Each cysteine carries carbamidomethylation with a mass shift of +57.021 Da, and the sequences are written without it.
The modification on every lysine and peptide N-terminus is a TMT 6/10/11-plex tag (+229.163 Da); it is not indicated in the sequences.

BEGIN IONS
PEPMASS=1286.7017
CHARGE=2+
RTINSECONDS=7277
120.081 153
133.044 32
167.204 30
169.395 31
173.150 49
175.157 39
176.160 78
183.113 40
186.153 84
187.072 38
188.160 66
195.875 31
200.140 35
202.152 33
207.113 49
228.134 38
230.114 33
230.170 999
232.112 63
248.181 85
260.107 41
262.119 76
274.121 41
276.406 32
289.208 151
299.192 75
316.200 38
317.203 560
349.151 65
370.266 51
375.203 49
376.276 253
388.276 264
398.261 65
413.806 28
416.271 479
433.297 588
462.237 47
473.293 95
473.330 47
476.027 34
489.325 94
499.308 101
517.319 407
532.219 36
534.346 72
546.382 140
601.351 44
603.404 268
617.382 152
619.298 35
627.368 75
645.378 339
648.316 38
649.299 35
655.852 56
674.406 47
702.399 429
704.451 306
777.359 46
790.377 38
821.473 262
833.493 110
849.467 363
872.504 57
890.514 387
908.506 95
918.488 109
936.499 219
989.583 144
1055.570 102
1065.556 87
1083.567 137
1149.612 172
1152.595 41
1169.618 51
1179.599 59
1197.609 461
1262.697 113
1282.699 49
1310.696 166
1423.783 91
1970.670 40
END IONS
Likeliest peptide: SVTQGFSFNILCVGETGIGK
Estimated probability: 99%
Modifications: only the fixed ones | Chemical formula: C109[13C]8H188N26[15N]2O34S | Monoisotopic mass: 2571.3773 Da | Precursor error: +4.5 ppm | Explained intensity: 87% | Bond coverage: 19 of 19 | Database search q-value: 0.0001 | Precursor neutral mass: 2571.389 Da
Peak labels: 120.081 [F immonium] | 133.044 [C(cam) immonium] | 187.072 [int GE] | 200.140 [int NI-CO] | 228.134 [int NI] | 230.114 [int TQ] | 230.170 [tag ion] | 232.112 [int CV-CO] | 260.107 [int CV] | 262.119 [int FN] | 274.121 [int LC] | 289.208 [a1] | 317.203 [b1] | 349.151 [int SFN] | 375.203 [int FNI] | 376.276 [y1] | 388.276 [a2] | 398.261 [b2-H2O] | 416.271 [b2] | 433.297 [y2] | 462.237 [int SFNI] | 489.325 [a3] | 499.308 [b3-H2O] | 517.319 [b3] | 546.382 [y3] | 603.404 [y4] | 617.382 [a4] | 627.368 [b4-H2O] | 645.378 [b4] | 674.406 [a5] | 702.399 [b5] | 704.451 [y5] | 821.473 [a6] | 833.493 [y6] | 849.467 [b6] | 872.504 [y7-H2O] | 890.514 [y7] | 908.506 [a7] | 918.488 [b7-H2O] | 936.499 [b7] | 989.583 [y8] | 1055.570 [a8] | 1065.556 [b8-H2O] | 1083.567 [b8] | 1149.612 [y9] | 1169.618 [a9] | 1179.599 [b9-H2O] | 1197.609 [b9] | 1262.697 [y10] | 1282.699 [a10] | 1310.696 [b10] | 1423.783 [b11]

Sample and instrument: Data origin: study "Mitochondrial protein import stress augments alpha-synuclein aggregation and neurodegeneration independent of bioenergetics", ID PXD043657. Source organism: Mus musculus. Conditions of this sample: material: spinal cord, Triton X-100 insoluble fraction; extract: 0.5% Triton X-100 insoluble fraction. The proteins underwent trypsin digestion. Instrument for these spectra: Orbitrap Fusion Lumos.